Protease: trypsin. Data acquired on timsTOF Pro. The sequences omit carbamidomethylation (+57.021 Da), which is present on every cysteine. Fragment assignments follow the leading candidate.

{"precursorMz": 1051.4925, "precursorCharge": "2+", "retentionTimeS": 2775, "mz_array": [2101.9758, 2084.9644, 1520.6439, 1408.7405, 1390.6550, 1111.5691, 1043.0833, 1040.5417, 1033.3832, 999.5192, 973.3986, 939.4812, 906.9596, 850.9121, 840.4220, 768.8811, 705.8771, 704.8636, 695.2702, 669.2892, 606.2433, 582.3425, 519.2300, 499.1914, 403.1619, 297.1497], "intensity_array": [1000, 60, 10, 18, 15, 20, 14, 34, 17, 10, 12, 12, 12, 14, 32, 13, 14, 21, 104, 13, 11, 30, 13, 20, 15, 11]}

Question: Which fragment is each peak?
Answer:
- y5+, 582.34
- y7+, 840.42
- y8+, 939.48
- y9+, 1040.54
- y10+, 1111.57
- y14++, 768.88
- y16++, 906.96
- b3+, 403.16
- b5+, 695.27
- b13+, 1520.64
- b8-H2O+, 973.40
- parent+, 2101.98

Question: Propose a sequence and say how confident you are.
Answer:
1. CEIYEPQAATVEEQVHAK 99%

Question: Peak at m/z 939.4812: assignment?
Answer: Ion y8+ is the peak at m/z 939.4812: the last 8 residues (VEEQVHAK), charge 1+.